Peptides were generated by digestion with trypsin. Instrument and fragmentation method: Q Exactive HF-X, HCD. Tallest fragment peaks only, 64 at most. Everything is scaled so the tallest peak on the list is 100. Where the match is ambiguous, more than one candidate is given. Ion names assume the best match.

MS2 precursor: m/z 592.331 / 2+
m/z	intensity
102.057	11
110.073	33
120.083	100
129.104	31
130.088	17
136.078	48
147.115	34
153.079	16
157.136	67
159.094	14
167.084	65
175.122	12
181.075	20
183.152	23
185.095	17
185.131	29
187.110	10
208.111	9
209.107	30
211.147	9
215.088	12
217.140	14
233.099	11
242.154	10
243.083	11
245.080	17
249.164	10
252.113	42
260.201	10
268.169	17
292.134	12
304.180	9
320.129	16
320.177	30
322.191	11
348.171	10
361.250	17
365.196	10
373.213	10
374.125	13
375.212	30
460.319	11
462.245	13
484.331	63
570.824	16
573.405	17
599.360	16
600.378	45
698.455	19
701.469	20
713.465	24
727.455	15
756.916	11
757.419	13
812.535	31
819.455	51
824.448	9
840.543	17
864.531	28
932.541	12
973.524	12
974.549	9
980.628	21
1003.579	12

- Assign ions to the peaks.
  immonium F = 120.083, y7+ = 819.455, b2+ = 252.113, y1+ = 147.115, immonium H = 110.073, y1-H2O+ = 129.104, y3+ = 375.212, b1+ = 181.075, y1-NH3+ = 130.088, a1+ = 153.079, y9+ = 1003.579, y8+ = 932.541, b3+ = 365.196

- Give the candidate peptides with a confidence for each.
  1. [+43.0058]-HALPFLSPMK (confidence 85%)

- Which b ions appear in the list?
  b1, b2 and b3.

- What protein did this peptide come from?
  L-lactate dehydrogenase (ldh, A0A2X0QQL6, Brochothrix thermosphacta), residues 55 to 64.

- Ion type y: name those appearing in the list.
  y1, y3, y7, y8 and y9.